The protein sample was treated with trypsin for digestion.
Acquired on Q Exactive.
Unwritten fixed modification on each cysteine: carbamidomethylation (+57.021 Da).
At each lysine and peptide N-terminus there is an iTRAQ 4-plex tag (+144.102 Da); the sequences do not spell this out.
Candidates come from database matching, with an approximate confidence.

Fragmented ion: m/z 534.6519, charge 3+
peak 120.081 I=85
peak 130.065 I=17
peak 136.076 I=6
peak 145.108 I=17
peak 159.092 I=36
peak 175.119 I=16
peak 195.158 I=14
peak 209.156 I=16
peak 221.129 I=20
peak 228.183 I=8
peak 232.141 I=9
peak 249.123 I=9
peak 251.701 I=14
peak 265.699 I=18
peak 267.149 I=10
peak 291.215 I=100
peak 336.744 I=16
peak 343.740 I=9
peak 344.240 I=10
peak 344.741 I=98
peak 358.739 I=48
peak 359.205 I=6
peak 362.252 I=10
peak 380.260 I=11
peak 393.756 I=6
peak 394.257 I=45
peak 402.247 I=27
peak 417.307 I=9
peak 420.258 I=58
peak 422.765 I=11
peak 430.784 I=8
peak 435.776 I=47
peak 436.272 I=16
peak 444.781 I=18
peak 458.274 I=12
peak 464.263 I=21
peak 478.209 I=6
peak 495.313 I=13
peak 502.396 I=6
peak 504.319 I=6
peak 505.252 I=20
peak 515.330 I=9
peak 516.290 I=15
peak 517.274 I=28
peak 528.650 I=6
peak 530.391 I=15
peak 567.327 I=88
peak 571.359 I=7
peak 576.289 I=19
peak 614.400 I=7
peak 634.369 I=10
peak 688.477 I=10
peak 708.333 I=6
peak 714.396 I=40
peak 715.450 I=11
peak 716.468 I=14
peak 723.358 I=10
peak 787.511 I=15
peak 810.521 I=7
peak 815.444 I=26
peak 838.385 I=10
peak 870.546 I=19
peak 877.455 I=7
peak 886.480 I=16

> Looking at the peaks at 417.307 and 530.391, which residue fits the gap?
The difference is 113.084, which corresponds to leucine or isoleucine (L/I), residue mass 113.084.

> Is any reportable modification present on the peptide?
Negative.

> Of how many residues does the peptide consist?
9 amino acid residues.

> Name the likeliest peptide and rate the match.
KLWATFFEK
Certainty: 99%
Other candidates: none in contention

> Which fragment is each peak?
120.081 [imm. F]; 145.108 [tag ion]; 159.092 [imm. W]; 209.156 [b1 2+]; 221.129 [internal TF-CO]; 249.123 [internal TF]; 265.699 [b2 2+]; 291.215 [y1]; 358.739 [b3 2+]; 394.257 [b4 2+]; 402.247 [y2-H2O]; 417.307 [b1]; 420.258 [y2]; 435.776 [b5-H2O 2+]; 436.272 [b5-NH3 2+]; 444.781 [b5 2+]; 502.396 [a2]; 528.650 [precursor-H2O 3+]; 530.391 [b2]; 567.327 [y3]; 688.477 [a3]; 714.396 [y4]; 716.468 [b3]; 787.511 [b4]; 815.444 [y5]; 870.546 [b5-H2O]; 886.480 [y6]

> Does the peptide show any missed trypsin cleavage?
Missed after K1; count 1.

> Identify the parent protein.
Aldo-keto reductase family 1 member B7 (Akr1b7, P21300), residues 78 to 86.

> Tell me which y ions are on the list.
y1, y2, y3, y4, y5 and y6.

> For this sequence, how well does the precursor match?
Calculation gives m/z 534.6520, hence an error of -0.2 ppm.